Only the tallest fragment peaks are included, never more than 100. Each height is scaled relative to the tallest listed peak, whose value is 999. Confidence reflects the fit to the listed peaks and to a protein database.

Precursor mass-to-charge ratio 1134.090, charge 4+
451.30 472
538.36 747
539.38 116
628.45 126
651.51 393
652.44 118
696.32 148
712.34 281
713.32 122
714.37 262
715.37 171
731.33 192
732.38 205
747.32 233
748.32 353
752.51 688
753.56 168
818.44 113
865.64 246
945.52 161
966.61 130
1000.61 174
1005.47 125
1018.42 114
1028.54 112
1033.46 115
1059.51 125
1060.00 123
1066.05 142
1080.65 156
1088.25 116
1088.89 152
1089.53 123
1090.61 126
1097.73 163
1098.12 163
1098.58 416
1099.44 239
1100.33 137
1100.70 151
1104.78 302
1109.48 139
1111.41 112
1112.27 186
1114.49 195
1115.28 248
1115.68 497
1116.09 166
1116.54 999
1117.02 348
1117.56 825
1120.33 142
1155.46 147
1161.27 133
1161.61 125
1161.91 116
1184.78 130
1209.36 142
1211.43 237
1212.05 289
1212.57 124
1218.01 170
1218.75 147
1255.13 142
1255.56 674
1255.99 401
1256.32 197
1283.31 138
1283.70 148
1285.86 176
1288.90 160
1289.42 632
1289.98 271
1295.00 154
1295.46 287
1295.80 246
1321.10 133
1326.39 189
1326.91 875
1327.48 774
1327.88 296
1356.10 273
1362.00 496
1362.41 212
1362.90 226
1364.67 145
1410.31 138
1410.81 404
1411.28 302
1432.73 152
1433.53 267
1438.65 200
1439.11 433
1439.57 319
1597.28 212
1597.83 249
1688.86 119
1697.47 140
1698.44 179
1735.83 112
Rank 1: (itraq8)-VDN(deam)ALQSGNSQESVTEQDSK(itraq8)DSTYSLSSTLTLSK(itraq8)
P(correct): 20%
Other contenders: (itraq8)-VDNALQSGNSQ(deam)ESVTEQDSK(itraq8)DSTYSLSSTLTLSK(itraq8) - 20%; (itraq8)-VDNALQSGN(deam)SQESVTEQDSK(itraq8)DSTYSLSSTLTLSK(itraq8) - 15%; (itraq8)-VDNALQ(deam)SGNSQESVTEQDSK(itraq8)DSTYSLSSTLTLSK(itraq8) - 15%; other - 30%
Identified fragments (top candidate):
- y2, 538.36
- y4, 752.51
- y1, 451.30
- y3, 651.51
- b18^2, 1104.78
- y5, 865.64
- b24^2, 1597.28
- y4 M+1, 753.56
- y15^2, 1120.33
- b26^2, 1697.47
- y6, 966.61
- b8, 1090.61
- y3 M+1, 652.44
- y2 M+1, 539.38
- b7, 1033.46
- b5, 818.44

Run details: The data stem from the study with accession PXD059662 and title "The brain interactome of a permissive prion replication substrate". The origin of the sample is Mus musculus. Conditions of this sample: material: brain; treatment: in vivo formaldehyde crosslinking (transcardiac perfusion); extract: anti-PrP immunoprecipitation eluate (HuM-D18 Fab), tryptic peptides. Cleaved with trypsin. The spectra come from Orbitrap Fusion, and fragmentation was by CID. Fragment masses are of low resolution, good to about 0.5 m/z.